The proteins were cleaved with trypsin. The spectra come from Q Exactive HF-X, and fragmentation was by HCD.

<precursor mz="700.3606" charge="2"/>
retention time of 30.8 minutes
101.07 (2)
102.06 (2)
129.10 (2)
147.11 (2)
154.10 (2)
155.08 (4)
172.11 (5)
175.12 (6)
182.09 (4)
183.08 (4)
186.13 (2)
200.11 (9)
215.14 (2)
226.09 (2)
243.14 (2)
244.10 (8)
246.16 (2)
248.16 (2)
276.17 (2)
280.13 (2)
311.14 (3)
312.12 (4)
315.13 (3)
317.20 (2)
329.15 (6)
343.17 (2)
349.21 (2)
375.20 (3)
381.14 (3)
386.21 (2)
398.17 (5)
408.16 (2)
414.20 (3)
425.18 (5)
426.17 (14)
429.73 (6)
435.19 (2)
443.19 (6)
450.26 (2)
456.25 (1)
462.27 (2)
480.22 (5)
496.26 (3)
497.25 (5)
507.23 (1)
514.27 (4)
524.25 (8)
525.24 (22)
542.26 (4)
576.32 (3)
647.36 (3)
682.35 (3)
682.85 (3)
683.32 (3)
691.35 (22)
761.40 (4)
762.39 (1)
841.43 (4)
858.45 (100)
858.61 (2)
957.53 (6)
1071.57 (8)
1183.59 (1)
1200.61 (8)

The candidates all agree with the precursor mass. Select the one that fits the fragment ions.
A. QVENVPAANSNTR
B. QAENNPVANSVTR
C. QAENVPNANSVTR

Best fit: C

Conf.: high
Ions assigned: 101.07 is a1, 102.06 is imm(E), 172.11 is a2, 175.12 is y1, 182.09 is b2-H2O, 183.08 is b2-NH3, 200.11 is b2, 226.09 is int EN-H2O, 244.10 is int EN, 276.17 is y2, 311.14 is b3-H2O, 312.12 is b3-NH3, 315.13 is int AEN, 329.15 is b3, 343.17 is int ENV, 425.18 is b4-H2O, 426.17 is b4-NH3, 429.73 is y8^2+, 443.19 is b4, 462.27 is y4, 514.27 is a5, 524.25 is b5-H2O, 525.24 is b5-NH3, 542.26 is b5, 576.32 is y5, 647.36 is y6, 691.35 is parent-H2O^2+, 761.40 is y7, 841.43 is y8-NH3, 858.45 is y8, 957.53 is y9, 1071.57 is y10, 1183.59 is y11-NH3, 1200.61 is y11